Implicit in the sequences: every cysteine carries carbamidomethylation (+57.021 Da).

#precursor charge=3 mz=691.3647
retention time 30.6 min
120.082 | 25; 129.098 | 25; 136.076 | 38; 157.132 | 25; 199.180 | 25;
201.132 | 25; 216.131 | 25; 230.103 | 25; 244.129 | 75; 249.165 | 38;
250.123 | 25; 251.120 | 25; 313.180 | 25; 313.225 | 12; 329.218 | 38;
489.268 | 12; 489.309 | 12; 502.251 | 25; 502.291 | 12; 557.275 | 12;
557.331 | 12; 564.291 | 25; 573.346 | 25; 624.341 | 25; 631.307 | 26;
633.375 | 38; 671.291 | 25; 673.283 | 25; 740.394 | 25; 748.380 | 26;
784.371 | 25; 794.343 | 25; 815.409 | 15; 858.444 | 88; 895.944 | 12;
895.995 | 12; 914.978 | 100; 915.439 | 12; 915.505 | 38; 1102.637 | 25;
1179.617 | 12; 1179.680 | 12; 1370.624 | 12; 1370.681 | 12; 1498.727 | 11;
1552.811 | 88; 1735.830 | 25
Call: SGVIYGDDVRQLFLYAQK, toss-up
Neutral mass: 2071.072 Da
Fragment ions:
- 633.375: y10++
- 1552.811: y13+ +GDD
- 858.444: y14++ +Y
- 914.978: y15++ +I
- 244.129: b3+ +SGV
- 216.131: a3+
- 120.082: immonium F
- 136.076: immonium Y

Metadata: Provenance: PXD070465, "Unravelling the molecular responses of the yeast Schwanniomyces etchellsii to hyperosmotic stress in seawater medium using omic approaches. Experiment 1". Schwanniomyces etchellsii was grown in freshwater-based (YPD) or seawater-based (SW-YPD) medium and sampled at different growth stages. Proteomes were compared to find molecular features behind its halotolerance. Recorded for this sample: organism: Schwanniomyces etchellsii; strain: CECT 11406; material: yeast cells. Enzyme used for proteolysis: trypsin. The data come from TripleTOF 6600+.